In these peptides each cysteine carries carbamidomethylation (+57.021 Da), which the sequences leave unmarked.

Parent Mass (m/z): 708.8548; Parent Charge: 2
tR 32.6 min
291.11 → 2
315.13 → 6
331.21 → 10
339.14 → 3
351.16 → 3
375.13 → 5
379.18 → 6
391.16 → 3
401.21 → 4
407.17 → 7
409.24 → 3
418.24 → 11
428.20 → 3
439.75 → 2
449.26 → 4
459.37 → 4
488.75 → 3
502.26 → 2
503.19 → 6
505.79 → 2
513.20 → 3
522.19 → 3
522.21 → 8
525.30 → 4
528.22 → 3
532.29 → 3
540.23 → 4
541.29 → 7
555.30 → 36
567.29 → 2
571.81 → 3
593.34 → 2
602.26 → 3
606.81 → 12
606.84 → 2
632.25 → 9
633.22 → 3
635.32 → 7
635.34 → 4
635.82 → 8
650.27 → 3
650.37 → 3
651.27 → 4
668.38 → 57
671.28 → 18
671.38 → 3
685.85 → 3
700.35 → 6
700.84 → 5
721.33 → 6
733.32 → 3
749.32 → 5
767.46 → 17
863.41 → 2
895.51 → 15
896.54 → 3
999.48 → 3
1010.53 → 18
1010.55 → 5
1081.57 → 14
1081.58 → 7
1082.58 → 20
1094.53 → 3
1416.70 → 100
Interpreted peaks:
315.13  int. ADQ
331.21  y3
375.13  int. GMAD
401.21  y4-NH3
407.17  b4
418.24  y4
439.75  y8-NH3^2
522.21  b5
532.29  y10-H2O^2
541.29  y10^2
555.30  y5
606.81  y11^2
632.25  b6-H2O
633.22  b6-NH3
635.32  y12^2
635.82  y12^2 isotope
650.27  b6
650.37  y6-H2O
668.38  y6
700.35  precursor-NH3^2
721.33  a7
749.32  b7
767.46  y7
895.51  y8
999.48  b9
1010.53  y9
1081.57  y10
1416.70  precursor
Possible sequences:
1. FGMADQVLHSGVR (confident)
Modifications: none
Formula: C61H97N19O18S
Calculated mass: 1415.6980 Da
Cleavages seen: 10 of 12
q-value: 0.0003
Precursor neutral mass: 1415.695 Da
Peptide ends: one end was not made by the enzyme
Order not fixed by the main ion series: G11-R13

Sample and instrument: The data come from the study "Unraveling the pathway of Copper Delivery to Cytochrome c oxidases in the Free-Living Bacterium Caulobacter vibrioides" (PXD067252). The origin of the sample is Caulobacter vibrioides NA1000. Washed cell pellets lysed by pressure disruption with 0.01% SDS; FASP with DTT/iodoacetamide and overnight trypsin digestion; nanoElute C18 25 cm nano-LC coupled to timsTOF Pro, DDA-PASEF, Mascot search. Sample details: strain: NA1000; material: whole cells. Cleavage enzyme: trypsin. The mass spectrometer was timsTOF Pro.